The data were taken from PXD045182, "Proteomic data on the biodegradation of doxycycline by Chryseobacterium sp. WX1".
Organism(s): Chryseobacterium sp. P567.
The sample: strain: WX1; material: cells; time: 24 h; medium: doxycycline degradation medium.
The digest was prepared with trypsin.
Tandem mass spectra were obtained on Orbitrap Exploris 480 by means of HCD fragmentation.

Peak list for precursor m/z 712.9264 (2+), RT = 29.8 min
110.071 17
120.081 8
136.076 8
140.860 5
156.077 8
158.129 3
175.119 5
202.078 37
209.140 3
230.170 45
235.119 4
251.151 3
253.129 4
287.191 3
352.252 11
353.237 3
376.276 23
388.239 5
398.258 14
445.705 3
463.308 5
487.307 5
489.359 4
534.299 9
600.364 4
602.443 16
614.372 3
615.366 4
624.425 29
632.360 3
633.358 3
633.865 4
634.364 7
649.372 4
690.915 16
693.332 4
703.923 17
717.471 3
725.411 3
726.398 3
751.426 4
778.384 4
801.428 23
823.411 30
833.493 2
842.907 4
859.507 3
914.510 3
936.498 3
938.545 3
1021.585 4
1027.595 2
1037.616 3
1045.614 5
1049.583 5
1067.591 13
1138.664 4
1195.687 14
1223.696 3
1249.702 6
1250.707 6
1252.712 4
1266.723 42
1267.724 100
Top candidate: [+229.1629]-GTVQADILK[+229.1629] plus a sodium ion in place of a proton (+21.982 Da), site not determined - fairly high
Measured neutral mass: 1423.838 Da
Peak identities:
110.071 17 none
120.081 8 none
136.076 8 none
140.860 5 none
156.077 8 none
158.129 3 none
175.119 5 none
202.078 37 none
209.140 3 none
230.170 45 intact tag
235.119 4 none
251.151 3 none
253.129 4 none
287.191 3 b1
352.252 11 none
353.237 3 none
376.276 23 y1
388.239 5 b2
398.258 14 none
445.705 3 none
463.308 5 none
487.307 5 b3
489.359 4 y2
534.299 9 none
600.364 4 none
602.443 16 y3
614.372 3 none
615.366 4 b4
624.425 29 none
632.360 3 none
633.358 3 none
633.865 4 none
634.364 7 none
649.372 4 none
690.915 16 none
693.332 4 none
703.923 17 precursor-H2O++
717.471 3 none
725.411 3 none
726.398 3 none
751.426 4 none
778.384 4 none
801.428 23 none
823.411 30 b6
833.493 2 none
842.907 4 none
859.507 3 none
914.510 3 none
936.498 3 b7
938.545 3 y6
1021.585 4 a8
1027.595 2 none
1037.616 3 y7
1045.614 5 none
1049.583 5 b8
1067.591 13 none
1138.664 4 y8
1195.687 14 none
1223.696 3 none
1249.702 6 none
1250.707 6 none
1252.712 4 none
1266.723 42 none
1267.724 100 none